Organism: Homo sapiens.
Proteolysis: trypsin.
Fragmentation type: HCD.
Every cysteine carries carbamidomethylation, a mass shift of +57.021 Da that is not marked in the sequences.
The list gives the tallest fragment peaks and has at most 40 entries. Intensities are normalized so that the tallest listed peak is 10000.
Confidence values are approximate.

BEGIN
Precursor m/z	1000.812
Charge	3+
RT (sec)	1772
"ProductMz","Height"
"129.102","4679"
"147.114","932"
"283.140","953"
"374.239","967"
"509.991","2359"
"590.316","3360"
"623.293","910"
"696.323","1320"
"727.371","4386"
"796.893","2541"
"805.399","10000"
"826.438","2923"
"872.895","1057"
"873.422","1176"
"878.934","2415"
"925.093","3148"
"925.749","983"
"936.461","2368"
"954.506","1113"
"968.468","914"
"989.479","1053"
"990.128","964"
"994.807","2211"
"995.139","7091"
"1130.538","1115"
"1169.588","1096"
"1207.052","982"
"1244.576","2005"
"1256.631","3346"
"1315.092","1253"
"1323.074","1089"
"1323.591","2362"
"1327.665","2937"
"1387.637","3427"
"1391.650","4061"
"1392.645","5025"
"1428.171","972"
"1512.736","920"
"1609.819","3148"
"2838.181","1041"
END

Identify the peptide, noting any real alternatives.
1. VKKEEEEEENFPGQASSQQVHSENIK	0.99

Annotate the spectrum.
129.102 (y(1)-H2O), 147.114 (y(1)), 283.140 (PGQ internal), 374.239 (y(3)), 590.316 (y(5)), 696.323 (b(11)²⁺), 727.371 (y(6)), 796.893 (y(15)-NH3²⁺), 805.399 (y(15)²⁺), 826.438 (y(7)), 872.895 (b(15)²⁺), 878.934 (y(16)²⁺), 925.093 (y(24)³⁺), 954.506 (y(8)), 994.807 (precursor-H2O³⁺), 995.139 (precursor-NH3³⁺), 1130.538 (b(9)), 1169.588 (y(10)), 1244.576 (b(10)), 1256.631 (y(11)), 1323.074 (y(23)²⁺), 1327.665 (y(12)), 1391.650 (b(11)), 1392.645 (b(11) iso1), 1512.736 (y(14)), 1609.819 (y(15))